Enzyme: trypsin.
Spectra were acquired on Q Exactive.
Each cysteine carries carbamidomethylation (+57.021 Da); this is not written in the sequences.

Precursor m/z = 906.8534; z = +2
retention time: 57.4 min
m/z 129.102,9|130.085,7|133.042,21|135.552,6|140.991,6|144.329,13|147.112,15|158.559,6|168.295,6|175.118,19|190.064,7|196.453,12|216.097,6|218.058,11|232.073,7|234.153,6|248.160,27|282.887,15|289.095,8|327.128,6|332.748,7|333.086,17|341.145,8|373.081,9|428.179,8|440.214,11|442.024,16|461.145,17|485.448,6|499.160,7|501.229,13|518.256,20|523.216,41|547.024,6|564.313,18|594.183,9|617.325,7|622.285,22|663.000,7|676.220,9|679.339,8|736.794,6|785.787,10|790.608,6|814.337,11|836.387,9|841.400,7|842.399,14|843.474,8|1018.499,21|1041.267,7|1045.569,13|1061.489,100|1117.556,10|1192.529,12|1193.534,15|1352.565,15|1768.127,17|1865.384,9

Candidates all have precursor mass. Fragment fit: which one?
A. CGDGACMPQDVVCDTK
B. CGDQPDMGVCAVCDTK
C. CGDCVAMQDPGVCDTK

A, that is, CGDGACMPQDVVCDTK. How many b and y ions does each candidate match? 11 for A, 8 for B and 6 for C.

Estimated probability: 0.99
What each peak is: 129.102 = y1-H2O, 130.085 = y1-NH3, 133.042 = a1, 147.112 = y1, 190.064 = a2, 218.058 = b2, 232.073 = int(AC), 248.160 = y2, 289.095 = int(GAC), 333.086 = b3, 341.145 = int(PQD), 440.214 = int(PQDV), 461.145 = b5, 523.216 = y4, 622.285 = y5, 836.387 = y7, 1061.489 = y9, 1192.529 = y10, 1193.534 = y10 iso1, 1352.565 = y11